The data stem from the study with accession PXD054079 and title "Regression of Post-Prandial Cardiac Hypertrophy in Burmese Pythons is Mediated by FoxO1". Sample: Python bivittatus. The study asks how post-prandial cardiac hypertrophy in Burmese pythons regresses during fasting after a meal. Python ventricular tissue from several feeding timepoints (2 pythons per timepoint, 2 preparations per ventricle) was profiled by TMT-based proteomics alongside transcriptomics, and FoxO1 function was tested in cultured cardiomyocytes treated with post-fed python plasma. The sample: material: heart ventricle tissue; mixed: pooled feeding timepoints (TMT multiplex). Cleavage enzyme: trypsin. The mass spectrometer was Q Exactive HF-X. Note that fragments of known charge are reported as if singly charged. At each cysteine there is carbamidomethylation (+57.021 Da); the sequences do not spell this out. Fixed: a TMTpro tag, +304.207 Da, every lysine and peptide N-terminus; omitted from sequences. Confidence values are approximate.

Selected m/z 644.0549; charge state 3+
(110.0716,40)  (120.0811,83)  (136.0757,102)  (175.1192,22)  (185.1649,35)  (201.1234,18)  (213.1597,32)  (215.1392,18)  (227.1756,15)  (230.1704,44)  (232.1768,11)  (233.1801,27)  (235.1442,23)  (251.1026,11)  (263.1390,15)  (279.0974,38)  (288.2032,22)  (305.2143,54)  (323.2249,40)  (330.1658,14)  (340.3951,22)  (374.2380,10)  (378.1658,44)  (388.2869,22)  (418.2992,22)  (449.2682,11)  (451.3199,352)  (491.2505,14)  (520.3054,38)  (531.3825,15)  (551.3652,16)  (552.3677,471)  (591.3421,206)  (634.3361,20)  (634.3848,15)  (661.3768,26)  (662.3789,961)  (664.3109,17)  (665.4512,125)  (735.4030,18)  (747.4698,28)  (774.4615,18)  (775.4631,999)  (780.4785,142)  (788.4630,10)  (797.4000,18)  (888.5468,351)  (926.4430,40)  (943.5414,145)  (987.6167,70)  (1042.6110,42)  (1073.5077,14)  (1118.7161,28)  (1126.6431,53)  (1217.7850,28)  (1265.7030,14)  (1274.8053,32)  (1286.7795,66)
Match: GSAAAIIVYDITK
Confidence: 99%
Not ruled out: none in contention
Mass error: -0.2 ppm
Matched intensity: 85%
Source protein: Ras-related protein Rab-22A isoform X1 (RAB22A, A0A9F5MXL2)
Measured neutral mass: 1929.143 Da
Residues the ladder does not order: G1-S2
Annotation:
136.0757  immonium Y
185.1649  internal IV-CO
213.1597  internal IV
215.1392  internal IT
227.1756  internal II
235.1442  internal VY-CO
251.1026  internal YD-CO
263.1390  internal VY
279.0974  internal YD
305.2143  whole tag
330.1658  internal DIT
378.1658  internal VYD
449.2682  b2+
451.3199  y1+
491.2505  internal IVYD
520.3054  b3+
552.3677  y2+
591.3421  b4+
634.3848  a5+
662.3789  b5+
665.4512  y3+
747.4698  a6+
775.4631  b6+
780.4785  y4+
888.5468  b7+
943.5414  y5+
987.6167  b8+
1042.6110  y6+
1265.7030  b10+